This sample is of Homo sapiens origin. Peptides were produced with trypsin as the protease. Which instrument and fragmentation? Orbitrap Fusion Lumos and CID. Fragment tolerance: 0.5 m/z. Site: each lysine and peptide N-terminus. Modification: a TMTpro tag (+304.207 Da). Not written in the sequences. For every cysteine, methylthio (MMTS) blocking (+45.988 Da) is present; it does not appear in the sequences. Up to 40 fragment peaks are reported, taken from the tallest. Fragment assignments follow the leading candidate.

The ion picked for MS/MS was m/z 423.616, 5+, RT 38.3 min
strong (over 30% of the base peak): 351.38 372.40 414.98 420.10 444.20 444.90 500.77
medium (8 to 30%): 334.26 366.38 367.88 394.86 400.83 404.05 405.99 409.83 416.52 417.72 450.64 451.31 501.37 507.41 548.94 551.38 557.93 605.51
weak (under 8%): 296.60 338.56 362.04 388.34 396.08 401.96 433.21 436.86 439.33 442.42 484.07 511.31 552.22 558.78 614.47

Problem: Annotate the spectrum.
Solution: 351.38: y6 2+, 400.83: y7 2+ +V, 444.20: y8 2+ +S, 500.77: y9 2+ +L, 551.38: y10 2+ +T, 511.31: b2 +GC, 507.41: b6 2+, 557.93: b7 2+ +T, 605.51: b8-H2O 2+, 334.26: a1 or y9 3+, 420.10: prec-H2O 5+

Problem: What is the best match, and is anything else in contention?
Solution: GCHDHLTLSVSRPEGR (confidence 0.98)

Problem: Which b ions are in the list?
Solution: b2, b6 and b7.